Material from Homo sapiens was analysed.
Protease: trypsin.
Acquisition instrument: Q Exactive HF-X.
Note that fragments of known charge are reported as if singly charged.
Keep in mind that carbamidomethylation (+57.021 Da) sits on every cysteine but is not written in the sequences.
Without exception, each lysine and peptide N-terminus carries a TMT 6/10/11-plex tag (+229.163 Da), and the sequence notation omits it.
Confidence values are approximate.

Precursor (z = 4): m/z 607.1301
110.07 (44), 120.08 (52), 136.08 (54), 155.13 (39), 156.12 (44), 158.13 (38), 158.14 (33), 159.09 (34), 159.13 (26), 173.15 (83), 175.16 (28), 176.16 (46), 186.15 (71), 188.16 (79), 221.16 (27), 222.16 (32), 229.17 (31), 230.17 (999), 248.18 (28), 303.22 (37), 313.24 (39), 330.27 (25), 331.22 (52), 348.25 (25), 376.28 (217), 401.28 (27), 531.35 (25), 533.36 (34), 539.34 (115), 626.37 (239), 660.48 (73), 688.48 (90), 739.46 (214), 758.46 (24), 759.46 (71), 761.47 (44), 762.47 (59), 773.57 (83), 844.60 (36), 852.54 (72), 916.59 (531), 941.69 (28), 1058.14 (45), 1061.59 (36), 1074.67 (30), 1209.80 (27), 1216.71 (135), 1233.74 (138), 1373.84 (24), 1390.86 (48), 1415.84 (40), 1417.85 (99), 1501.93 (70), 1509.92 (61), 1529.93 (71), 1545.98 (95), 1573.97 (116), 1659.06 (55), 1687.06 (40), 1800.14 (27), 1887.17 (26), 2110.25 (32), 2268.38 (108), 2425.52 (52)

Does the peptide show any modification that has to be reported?
No, nothing to report.

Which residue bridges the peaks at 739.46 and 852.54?
The spacing of 113.08 matches leucine or isoleucine (L/I), whose residue mass is 113.08.

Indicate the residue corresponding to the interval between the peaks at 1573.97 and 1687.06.
gap=113.09; residue=leucine or isoleucine (L/I); residue mass=113.08

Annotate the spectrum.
{"376.28": "y1", "539.34": "y2", "626.37": "y3", "739.46": "y4", "852.54": "y5", "1209.80": "y6", "1509.92": "y8", "331.22": "b1", "688.48": "b2", "401.28": "b3++", "916.59": "b4", "1216.71": "b6", "1573.97": "b7", "1687.06": "b8", "1800.14": "b9", "1887.17": "b10", "303.22": "a1", "660.48": "a2", "773.57": "a3", "1545.98": "a7", "1659.06": "a8", "2425.52": "p", "136.08": "imm Y", "159.09": "imm W", "230.17": "tag ion"}

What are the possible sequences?
TKIDWNKILSYK 0.99

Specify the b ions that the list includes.
b1, b2, b3, b4, b6, b7, b8, b9 and b10.

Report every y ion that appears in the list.
y1, y2, y3, y4, y5, y6 and y8.

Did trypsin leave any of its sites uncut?
Yes; the enzyme missed 2, after K2 and K7.

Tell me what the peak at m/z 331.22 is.
The ion b1 accounts for m/z 331.22: the first residue (T), charge 1+.